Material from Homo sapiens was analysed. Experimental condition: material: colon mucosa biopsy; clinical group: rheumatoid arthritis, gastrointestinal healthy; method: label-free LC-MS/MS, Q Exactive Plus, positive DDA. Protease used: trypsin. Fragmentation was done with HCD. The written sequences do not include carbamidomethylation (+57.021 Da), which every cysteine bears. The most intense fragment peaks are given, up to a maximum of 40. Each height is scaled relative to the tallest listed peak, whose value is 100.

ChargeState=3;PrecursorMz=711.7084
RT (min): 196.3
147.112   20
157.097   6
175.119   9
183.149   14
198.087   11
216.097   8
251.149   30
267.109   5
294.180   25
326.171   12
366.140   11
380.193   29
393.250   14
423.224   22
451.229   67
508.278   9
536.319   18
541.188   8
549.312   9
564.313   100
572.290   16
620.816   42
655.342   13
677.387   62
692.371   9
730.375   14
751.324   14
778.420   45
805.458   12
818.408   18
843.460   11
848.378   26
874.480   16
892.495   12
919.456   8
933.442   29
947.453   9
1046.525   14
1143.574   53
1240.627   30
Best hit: IHEAIIQSPPIDYFDVFK isolated at M+1
Confidence: 0.90
Modified residues: none
Formula: C102H150N22O28
Intensity explained: 80%
Bond coverage: 16 of 17
Source protein: Damage-control phosphatase ARMT1 (ARMT1, Q9H993)
Residues: 124-141
Species: Homo sapiens
Order not fixed by the main ion series: I1-H2
Labelled peaks:
147.112   20 (y1)
157.097   6 (?)
175.119   9 (?)
183.149   14 (?)
198.087   11 (int(QS-18))
216.097   8 (int(QS))
251.149   30 (b2)
267.109   5 (int(HE))
294.180   25 (y2)
326.171   12 (int(PID))
366.140   11 (?)
380.193   29 (b3)
393.250   14 (y3)
423.224   22 (int(PPID))
451.229   67 (b4)
508.278   9 (y4)
536.319   18 (a5)
541.188   8 (?)
549.312   9 (?)
564.313   100 (b5)
572.290   16 (y9(2+))
620.816   42 (y10(2+))
655.342   13 (y5)
677.387   62 (b6)
692.371   9 (?)
730.375   14 (b13-18(2+))
751.324   14 (?)
778.420   45 (?)
805.458   12 (b7)
818.408   18 (y6)
843.460   11 (?)
848.378   26 (?)
874.480   16 (b8-18)
892.495   12 (b8)
919.456   8 (?)
933.442   29 (y7)
947.453   9 (?)
1046.525   14 (y8)
1143.574   53 (y9)
1240.627   30 (y10)